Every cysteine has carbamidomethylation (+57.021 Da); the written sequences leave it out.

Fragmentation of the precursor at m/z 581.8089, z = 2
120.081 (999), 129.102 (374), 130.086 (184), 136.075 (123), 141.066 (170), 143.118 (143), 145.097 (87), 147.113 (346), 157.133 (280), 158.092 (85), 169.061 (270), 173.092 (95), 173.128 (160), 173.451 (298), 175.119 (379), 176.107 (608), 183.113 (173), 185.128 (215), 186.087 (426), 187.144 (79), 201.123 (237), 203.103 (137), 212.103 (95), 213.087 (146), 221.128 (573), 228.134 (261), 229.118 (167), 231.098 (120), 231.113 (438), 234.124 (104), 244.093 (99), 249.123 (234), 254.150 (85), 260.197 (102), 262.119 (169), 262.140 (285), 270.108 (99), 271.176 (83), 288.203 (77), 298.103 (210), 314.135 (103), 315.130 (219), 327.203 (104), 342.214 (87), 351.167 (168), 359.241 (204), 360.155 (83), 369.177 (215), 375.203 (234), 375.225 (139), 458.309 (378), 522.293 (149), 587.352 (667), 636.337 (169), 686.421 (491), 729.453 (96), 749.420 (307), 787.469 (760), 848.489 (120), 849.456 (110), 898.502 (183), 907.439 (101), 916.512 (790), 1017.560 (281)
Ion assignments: 147.113 -> y1, 262.140 -> y2, 375.225 -> y3, 522.293 -> y4, 636.337 -> y5, 749.420 -> y6, 848.489 -> y7, 186.087 -> b2, 315.130 -> b3, 129.102 -> y1-H2O, 130.086 -> y1-NH3, 169.061 -> b2-NH3, 298.103 -> b3-NH3, 158.092 -> a2, 327.203 -> internal VIN, 375.203 -> internal INF, 120.081 -> immonium F
Putative IDs: {"ANEVINFIDK": "99%"}
Mods: none; Formula: C52H83N13O17; Precursor mass error: +0.2 ppm; Explained intensity: 30%; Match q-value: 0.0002; Protein match: FMN-binding domain protein (HMPREF0397_1354, D5RDR9); Species: Fusobacterium nucleatum; Precursor neutral mass: 1161.603 Da; Residues whose order the peaks leave open: A1-N2

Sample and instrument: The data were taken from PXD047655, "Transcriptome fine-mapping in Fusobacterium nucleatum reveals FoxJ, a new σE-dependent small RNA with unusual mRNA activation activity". This sample is of Fusobacterium nucleatum subsp. nucleatum ATCC 23726 origin. Cleavage enzyme: trypsin. Fragmentation was carried out by HCD, with Orbitrap Fusion as the instrument.